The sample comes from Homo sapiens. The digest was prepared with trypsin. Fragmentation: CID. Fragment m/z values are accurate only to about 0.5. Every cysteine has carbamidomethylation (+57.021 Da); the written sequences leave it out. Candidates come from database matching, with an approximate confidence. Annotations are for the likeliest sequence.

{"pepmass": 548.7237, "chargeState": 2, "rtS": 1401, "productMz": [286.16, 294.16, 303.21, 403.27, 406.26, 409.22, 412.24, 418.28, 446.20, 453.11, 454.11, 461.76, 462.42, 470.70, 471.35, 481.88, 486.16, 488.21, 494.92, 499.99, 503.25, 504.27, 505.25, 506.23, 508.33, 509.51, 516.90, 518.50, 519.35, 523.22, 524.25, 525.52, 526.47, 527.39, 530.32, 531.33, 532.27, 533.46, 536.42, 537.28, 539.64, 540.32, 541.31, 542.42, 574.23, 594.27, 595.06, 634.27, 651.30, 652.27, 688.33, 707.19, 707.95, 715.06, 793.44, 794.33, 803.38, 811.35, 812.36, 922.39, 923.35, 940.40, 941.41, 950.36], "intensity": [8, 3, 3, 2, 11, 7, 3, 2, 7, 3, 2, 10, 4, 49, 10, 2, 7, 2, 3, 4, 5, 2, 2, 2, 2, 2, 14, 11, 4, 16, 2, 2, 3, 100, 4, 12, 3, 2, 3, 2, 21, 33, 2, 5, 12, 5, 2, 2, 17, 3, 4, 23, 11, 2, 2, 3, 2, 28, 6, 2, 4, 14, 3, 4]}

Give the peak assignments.
mz,ion
294.16,y(2) +M[+15.9949]K
409.22,y(3) +D
523.22,y(4) +N
594.27,y(5) +A
651.30,y(6) +G
811.35,y(7) +C
406.26,y(7)++
940.40,y(8) +E
470.70,y(8)++
286.16,b(2) +[+43.0058]-LE
446.20,b(3) +C
503.25,b(4) +G
574.23,b(5) +A
688.33,b(6) +N
950.36,b(8) +DM[+15.9949]
505.25,y(4)-H2O
794.33,y(7)-NH3
923.35,y(8)-NH3
461.76,y(8)-H2O++
539.64,precursor-H2O++
504.27,b(4) 13C
524.25,y(4) 13C
652.27,y(6) 13C
812.36,y(7) 13C
941.41,y(8) 13C

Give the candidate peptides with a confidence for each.
[+43.0058]-LECGANDM[+15.9949]K - 85%

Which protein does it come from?
Uromodulin (UMOD, P07911), residues 333 to 341.

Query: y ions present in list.
y2, y3, y4, y5, y6, y7 and y8.

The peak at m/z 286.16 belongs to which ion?
It is b(2) at m/z 286.16: the first 2 residues (LE), charge 1+.

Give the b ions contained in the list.
b2, b3, b4, b5, b6 and b8.